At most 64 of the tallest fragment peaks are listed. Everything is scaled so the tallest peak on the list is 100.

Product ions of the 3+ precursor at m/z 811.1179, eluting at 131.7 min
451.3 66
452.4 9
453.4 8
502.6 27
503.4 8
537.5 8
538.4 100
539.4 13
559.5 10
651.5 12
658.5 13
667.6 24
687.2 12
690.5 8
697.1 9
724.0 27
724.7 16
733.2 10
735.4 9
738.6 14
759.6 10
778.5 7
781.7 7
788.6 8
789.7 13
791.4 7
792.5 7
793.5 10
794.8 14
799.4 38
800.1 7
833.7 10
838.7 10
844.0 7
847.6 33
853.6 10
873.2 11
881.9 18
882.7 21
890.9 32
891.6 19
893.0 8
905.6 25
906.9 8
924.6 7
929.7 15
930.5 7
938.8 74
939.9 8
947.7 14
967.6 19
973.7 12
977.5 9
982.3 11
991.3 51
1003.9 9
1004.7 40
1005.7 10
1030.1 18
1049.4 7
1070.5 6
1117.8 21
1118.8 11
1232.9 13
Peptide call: (tmtpro)-SLTEGLVLDTMNDSLSK(tmtpro), probability 99%
Modified residues: a TMTpro tag on the N-terminus and a TMTpro tag on K17 | Molecular formula: C92[13C]14H181N21[15N]4O36S | Monoisotopic mass: 2430.3173 Da | Share of listed intensity explained: 60% | Cleavages seen: 12 of 16 | From protein: Forkhead box protein M1 (FOXM1, Q08050) | Position in protein: 717-733 | Species: Homo sapiens | Order not shown by the fragments: S1-G5
Labelled peaks: y1 = 451.3, y1 iso1 = 452.4, y2 = 538.4, y2 iso1 = 539.4, b8++ = 559.5, y3 = 651.5, b10++ = 667.6, b11-H2O++ = 724.0, b11++ = 733.2, y4 = 738.6, b5 = 792.5, b13-H2O++ = 838.7, b13++ = 847.6, y5 = 853.6, b14++ = 890.9, b6 = 905.6, b15-H2O++ = 938.8, b15++ = 947.7, y6 = 967.6, b16-H2O++ = 982.3, b16++ = 991.3, b7 = 1004.7, b7 iso1 = 1005.7, b8 = 1117.8, b8 iso1 = 1118.8, b9 = 1232.9

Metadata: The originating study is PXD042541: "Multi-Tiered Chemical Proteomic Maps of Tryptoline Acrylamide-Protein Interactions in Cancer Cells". Organism: Homo sapiens. Sample conditions: strain: Ramos; material: cells. Cleavage enzyme: trypsin. Fragmentation type: CID. Expect fragment mass errors of up to 0.5 m/z.